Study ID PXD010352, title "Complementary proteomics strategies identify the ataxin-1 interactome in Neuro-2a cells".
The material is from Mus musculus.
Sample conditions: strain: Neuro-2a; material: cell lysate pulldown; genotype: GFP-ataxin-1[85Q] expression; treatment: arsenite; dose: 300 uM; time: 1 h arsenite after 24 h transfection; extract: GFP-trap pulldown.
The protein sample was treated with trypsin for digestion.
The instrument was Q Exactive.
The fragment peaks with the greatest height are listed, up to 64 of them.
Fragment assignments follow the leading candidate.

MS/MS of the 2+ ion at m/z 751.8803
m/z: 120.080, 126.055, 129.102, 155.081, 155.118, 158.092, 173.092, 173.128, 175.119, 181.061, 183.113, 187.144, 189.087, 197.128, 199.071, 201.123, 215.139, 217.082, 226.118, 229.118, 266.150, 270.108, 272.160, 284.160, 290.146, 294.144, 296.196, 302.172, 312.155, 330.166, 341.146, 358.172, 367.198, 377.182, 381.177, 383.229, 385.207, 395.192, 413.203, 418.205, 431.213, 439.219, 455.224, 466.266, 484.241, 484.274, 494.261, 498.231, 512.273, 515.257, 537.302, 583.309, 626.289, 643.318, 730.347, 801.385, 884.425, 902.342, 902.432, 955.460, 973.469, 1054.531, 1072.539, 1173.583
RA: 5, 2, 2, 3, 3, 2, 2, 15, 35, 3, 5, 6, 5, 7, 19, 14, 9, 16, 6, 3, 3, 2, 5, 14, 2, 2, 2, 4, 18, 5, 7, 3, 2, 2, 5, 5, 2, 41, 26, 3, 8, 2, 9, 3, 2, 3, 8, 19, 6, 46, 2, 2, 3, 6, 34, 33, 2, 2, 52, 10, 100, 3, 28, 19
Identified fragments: internal PG = 155.081; y1-NH3 = 158.092; internal AT = 173.092; internal SL-CO = 173.128; y1 = 175.119; internal SL-H2O = 183.113; internal LT-CO = 187.144; a2 = 189.087; internal LT-H2O = 197.128; b2-H2O = 199.071; internal SL = 201.123; internal LT = 215.139; b2 = 217.082; internal QP = 226.118; internal TVA = 272.160; y2 = 290.146; a3 = 302.172; b3-H2O = 312.155; b3 = 330.166; internal PGAD = 341.146; b4-H2O = 413.203; y4 = 418.205; b4 = 431.213; y5-NH3 = 498.231; b5-H2O = 512.273; y5 = 515.257; b6-H2O = 583.309; y6-NH3 = 626.289; y6 = 643.318; y7 = 730.347; y8 = 801.385; y9-H2O = 884.425; y9 = 902.432; y10-H2O = 955.460; y10 = 973.469; y11-H2O = 1054.531; y11 = 1072.539; y12 = 1173.583
Sequences that fit:
  ESLTVATASQPGADR (prob. 0.90)
Monoisotopic mass: 1501.7372 Da
Precursor mass error: +5.9 ppm
Cleavages seen: 12 of 14
Protein match: E3 ubiquitin-protein ligase RBBP6 (Rbbp6, P97868)
Location: 1675-1689
Taxon: Mus musculus
Measured neutral mass: 1501.746 Da